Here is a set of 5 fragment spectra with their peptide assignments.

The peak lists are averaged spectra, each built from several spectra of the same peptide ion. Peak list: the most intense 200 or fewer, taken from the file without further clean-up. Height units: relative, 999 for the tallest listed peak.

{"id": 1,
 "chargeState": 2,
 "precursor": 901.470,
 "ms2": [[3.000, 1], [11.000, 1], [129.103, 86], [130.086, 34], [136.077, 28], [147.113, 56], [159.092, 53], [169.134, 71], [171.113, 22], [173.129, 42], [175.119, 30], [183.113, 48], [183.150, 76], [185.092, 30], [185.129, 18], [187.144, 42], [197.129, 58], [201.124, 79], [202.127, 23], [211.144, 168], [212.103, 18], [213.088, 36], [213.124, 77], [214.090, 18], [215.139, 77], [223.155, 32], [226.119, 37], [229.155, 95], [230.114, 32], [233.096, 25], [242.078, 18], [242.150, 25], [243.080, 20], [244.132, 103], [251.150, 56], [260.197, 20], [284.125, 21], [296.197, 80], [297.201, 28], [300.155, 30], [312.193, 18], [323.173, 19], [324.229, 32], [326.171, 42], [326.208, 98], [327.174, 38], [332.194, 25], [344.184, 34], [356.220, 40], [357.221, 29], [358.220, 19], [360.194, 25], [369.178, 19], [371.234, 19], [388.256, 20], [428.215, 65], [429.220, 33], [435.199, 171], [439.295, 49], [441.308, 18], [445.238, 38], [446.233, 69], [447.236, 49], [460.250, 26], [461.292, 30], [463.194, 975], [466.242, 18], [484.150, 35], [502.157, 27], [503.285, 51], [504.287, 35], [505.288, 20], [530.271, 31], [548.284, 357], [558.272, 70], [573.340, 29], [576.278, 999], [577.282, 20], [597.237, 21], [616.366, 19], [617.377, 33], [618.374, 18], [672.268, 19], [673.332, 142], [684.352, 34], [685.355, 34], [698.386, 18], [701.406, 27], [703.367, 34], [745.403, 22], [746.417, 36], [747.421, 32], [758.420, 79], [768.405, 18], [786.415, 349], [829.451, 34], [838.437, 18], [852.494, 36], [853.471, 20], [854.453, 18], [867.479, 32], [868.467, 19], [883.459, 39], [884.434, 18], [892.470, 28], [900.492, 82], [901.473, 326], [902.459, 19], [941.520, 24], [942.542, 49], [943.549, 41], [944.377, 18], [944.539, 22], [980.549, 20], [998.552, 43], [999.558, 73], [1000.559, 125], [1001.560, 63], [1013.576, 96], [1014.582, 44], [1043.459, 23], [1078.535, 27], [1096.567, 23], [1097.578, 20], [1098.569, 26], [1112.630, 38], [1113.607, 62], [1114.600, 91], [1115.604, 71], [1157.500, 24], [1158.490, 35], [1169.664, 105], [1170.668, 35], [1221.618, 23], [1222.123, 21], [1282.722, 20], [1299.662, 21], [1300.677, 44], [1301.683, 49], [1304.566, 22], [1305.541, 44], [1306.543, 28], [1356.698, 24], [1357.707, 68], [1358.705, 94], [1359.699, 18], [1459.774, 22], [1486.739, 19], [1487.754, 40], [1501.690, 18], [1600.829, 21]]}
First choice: VTIEGW[Trp->Kynurenin]NGPVEIDQIK
Conf.: probable
Mods: oxidation to kynurenine on W6 | Elemental formula: C80H128N20O27
Fragment assignments: 129.103 (y1-H2O+) | 130.086 (y1-NH3+) | 147.113 (y1+) | 159.092 (imm. W) | 173.129 (a2+) | 183.113 (b2-H2O+) | 201.124 (b2+) | 202.127 (b2+ isotope) | 260.197 (y2+) | 296.197 (b3-H2O+) | 297.201 (b3-H2O+ isotope) | 371.234 (y3-NH3+) | 388.256 (y3+) | 503.285 (y4+) | 504.287 (y4+ isotope) | 505.288 (y4+ 2nd isotope) | 548.284 (y10-NH3++) | 616.366 (y5+) | 745.403 (y6+) | 892.470 (prec-H2O++) | 901.473 (prec++) | 941.520 (y8+) | 980.549 (y9-H2O+) | 998.552 (y9+) | 1299.662 (b12+)

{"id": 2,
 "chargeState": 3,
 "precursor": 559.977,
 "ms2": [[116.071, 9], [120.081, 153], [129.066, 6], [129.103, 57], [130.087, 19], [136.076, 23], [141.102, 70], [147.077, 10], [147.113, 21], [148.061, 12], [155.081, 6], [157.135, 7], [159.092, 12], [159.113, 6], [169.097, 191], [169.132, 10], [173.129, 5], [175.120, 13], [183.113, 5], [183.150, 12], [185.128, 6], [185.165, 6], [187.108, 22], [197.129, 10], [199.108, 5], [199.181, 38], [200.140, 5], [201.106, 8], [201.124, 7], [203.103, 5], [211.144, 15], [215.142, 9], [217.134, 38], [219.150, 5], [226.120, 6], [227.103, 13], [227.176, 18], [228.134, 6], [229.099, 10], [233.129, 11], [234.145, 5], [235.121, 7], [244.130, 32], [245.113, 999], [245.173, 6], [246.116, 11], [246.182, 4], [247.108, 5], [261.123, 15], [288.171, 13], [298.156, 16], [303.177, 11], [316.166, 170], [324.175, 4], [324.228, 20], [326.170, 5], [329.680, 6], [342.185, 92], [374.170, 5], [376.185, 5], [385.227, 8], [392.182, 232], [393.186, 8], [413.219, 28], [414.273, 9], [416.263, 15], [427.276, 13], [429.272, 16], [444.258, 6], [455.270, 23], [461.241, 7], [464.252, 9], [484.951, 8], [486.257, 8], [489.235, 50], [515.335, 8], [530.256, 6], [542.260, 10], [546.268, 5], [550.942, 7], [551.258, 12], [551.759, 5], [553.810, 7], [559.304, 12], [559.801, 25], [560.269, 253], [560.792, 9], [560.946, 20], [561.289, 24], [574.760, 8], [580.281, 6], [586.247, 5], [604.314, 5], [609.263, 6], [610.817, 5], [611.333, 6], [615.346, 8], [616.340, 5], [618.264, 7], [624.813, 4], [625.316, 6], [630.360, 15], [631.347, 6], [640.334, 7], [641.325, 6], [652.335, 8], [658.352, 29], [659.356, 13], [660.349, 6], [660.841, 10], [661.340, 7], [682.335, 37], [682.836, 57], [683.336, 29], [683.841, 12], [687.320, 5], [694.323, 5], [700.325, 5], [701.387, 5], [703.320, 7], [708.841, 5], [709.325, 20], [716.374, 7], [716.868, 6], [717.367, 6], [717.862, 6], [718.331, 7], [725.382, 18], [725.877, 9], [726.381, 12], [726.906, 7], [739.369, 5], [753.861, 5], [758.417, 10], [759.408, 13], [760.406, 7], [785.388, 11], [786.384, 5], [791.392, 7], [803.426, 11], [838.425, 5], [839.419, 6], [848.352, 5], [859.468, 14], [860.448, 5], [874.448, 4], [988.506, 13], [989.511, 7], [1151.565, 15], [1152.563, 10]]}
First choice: LLATKYETGADVIGAR
Conf.: probable
Mods: none | Elemental formula: C74H124N20O24
Fragment assignments: 136.076 (imm. Y) | 175.120 (y1+) | 199.181 (a2+) | 227.176 (b2+) | 303.177 (y3+) | 416.263 (y4+) | 515.335 (y5+) | 630.360 (y6+) | 640.334 (y12++) | 701.387 (y7+) | 717.862 (y14-NH3++) | 758.417 (y8+) | 859.468 (y9+) | 988.506 (y10+) | 989.511 (y10+ isotope) | 1151.565 (y11+) | 1152.563 (y11+ isotope)

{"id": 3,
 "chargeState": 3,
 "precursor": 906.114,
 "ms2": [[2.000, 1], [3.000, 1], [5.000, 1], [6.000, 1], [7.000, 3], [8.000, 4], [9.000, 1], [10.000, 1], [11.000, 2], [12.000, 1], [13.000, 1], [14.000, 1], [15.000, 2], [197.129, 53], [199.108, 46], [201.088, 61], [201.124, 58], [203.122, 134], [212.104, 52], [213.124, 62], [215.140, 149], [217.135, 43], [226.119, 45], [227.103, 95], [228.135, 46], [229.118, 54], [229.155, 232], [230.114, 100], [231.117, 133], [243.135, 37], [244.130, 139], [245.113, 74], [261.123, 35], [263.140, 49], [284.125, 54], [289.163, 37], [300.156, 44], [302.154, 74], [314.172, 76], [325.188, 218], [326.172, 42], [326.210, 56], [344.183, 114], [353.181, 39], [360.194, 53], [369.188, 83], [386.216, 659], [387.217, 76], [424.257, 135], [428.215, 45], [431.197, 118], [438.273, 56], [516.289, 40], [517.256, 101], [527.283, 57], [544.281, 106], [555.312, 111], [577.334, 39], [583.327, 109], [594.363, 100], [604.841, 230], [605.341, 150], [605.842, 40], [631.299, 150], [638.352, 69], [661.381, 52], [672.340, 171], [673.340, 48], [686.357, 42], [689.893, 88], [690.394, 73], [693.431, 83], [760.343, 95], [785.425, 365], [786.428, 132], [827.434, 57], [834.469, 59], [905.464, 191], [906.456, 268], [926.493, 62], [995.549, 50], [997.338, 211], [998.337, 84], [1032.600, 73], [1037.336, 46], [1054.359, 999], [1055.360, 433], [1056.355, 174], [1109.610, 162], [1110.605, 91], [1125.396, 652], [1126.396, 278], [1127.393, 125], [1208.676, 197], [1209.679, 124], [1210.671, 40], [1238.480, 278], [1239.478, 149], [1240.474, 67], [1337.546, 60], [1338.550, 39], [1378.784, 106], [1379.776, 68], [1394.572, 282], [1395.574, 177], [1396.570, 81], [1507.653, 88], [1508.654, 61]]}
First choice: MVAELQLPINVIGVLAGC[Cysteinyl]ENM[Oxidation]PGGR
Conf.: secure
Mods: cysteinylation on C18 and oxidation on M21 | Elemental formula: C114H194N32O36S4
Fragment assignments: 203.122 (a2+) | 212.104 (int PGG) | 231.117 (b2+) | 289.163 (y3+) | 300.156 (int VAE) | 302.154 (b3+) | 314.172 (int AEL) | 325.188 (int PIN) | 369.188 (y4-NH3+) | 386.216 (y4+) | 387.217 (y4+ isotope) | 424.257 (int PINV) | 431.197 (b4+) | 438.273 (int LPIN) | 516.289 (a5+) | 544.281 (b5+) | 594.363 (int PINVIG) | 672.340 (b6+) | 673.340 (b6+ isotope) | 785.425 (b7+) | 786.428 (b7+ isotope) | 1109.610 (b10+) | 1110.605 (b10+ isotope) | 1208.676 (b11+) | 1209.679 (b11+ isotope) | 1210.671 (b11+ 2nd isotope) | 1378.784 (b13+) | 1379.776 (b13+ isotope)

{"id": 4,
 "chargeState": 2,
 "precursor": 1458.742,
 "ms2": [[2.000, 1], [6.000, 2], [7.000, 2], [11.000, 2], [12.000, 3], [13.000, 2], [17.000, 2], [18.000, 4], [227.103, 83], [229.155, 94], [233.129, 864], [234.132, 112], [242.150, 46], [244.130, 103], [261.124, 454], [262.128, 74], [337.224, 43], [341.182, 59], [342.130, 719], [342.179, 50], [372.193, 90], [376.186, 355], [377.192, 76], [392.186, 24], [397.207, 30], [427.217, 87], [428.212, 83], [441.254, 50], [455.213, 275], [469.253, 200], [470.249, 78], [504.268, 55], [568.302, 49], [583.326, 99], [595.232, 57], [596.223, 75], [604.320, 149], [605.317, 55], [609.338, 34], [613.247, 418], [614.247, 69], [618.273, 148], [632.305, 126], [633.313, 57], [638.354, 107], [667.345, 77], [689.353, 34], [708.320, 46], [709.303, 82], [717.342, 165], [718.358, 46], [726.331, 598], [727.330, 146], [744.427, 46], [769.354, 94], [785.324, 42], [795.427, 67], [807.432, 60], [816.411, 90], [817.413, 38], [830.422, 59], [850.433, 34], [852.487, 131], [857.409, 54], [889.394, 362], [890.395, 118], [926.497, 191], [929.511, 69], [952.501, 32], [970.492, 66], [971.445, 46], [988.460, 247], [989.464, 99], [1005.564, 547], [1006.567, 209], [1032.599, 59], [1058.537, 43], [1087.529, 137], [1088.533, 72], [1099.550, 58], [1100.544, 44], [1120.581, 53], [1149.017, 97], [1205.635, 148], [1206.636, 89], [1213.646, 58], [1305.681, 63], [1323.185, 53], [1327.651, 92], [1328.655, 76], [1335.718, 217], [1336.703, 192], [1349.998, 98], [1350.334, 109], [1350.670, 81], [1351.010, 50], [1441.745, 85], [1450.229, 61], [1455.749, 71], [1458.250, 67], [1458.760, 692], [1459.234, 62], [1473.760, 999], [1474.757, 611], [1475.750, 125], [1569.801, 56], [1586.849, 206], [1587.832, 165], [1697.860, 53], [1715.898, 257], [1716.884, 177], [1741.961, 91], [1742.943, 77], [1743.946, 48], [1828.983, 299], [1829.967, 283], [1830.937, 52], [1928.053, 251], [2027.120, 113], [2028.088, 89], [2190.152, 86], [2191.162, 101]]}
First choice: DLPED[Carboxy]IYVVIEIPANADPIKYEIDK
Conf.: secure
Mods: carboxylation on D5 | Elemental formula: C133H206N28O45
Fragment assignments: 244.130 (y2-H2O+) | 397.207 (int ADPI) | 427.217 (a4+) | 455.213 (b4+) | 504.268 (y4+) | 596.223 (b5-H2O+) | 667.345 (y5+) | 709.303 (b6-H2O+) | 744.427 (int PIKYEI) | 795.427 (y6+) | 971.445 (b8-H2O+) | 1005.564 (y8+) | 1006.567 (y8+ isotope) | 1120.581 (y9+) | 1305.681 (y11+) | 1450.229 (prec-NH3++) | 1455.749 (y13-H2O+) | 1458.760 (prec++) | 1473.760 (y13+) | 1474.757 (y13+ isotope) | 1475.750 (y13+ 2nd isotope) | 1569.801 (y14-NH3+) | 1586.849 (y14+) | 1587.832 (y14+ isotope) | 1697.860 (y15-H2O+) | 1715.898 (y15+) | 1716.884 (y15+ isotope) | 1828.983 (y16+) | 1829.967 (y16+ isotope) | 1928.053 (y17+) | 2027.120 (y18+) | 2190.152 (y19+) | 2191.162 (y19+ isotope)

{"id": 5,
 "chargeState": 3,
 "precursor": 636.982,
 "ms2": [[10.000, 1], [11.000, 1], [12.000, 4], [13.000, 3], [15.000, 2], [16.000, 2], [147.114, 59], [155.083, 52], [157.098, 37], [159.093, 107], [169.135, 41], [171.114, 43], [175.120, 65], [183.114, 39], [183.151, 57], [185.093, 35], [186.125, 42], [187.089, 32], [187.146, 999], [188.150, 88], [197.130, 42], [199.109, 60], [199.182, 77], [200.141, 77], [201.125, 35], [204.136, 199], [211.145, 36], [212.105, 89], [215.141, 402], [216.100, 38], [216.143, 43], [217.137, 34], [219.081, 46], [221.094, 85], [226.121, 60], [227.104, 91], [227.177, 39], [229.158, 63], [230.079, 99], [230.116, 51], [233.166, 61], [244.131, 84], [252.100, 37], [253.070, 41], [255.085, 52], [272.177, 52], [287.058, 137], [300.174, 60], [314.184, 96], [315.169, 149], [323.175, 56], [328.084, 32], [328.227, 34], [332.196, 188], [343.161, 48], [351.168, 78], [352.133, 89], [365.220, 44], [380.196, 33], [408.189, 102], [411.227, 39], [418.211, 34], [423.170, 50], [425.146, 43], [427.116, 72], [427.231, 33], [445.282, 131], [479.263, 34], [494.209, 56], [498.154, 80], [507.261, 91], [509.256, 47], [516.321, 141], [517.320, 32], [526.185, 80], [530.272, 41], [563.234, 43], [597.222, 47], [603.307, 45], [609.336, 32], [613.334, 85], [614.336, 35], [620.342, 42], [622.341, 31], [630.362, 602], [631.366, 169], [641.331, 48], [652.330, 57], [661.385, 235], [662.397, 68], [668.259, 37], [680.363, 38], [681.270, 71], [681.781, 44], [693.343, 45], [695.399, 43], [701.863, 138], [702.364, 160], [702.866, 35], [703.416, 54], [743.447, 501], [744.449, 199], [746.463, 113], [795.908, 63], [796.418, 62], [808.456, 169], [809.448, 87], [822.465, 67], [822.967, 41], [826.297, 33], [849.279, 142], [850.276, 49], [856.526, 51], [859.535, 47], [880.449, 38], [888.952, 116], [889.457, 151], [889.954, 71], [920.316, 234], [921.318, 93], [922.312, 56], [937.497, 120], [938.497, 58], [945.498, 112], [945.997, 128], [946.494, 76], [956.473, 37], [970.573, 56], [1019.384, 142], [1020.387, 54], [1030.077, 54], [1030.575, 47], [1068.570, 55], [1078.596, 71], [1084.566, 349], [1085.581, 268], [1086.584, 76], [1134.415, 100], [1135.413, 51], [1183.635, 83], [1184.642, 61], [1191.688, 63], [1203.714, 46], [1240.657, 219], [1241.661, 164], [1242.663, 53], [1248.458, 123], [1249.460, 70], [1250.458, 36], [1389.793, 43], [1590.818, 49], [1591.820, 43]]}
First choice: YGMAAC[Carbamidomethyl]AVDNLINALQGK
Conf.: secure
Mods: carbamidomethylation on C6 | Elemental formula: C81H133N23O26S2
Fragment assignments: 147.114 (y1+) | 186.125 (y2-H2O+) | 204.136 (y2+) | 221.094 (b2+) | 314.184 (y3-H2O+) | 315.169 (y3-NH3+) | 332.196 (y3+) | 343.161 (int DNL) | 352.133 (b3+) | 423.170 (b4+) | 427.231 (int NALQ) | 445.282 (y4+) | 494.209 (b5+) | 516.321 (y5+) | 517.320 (y5+ isotope) | 613.334 (y6-NH3+) | 614.336 (y6-NH3+ isotope) | 630.362 (y6+) | 631.366 (y6+ isotope) | 743.447 (y7+) | 744.449 (y7+ isotope) | 856.526 (y8+) | 970.573 (y9+) | 1068.570 (y10-NH3+)

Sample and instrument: Species sampled: Escherichia coli. Peptide fragmentation: HCD.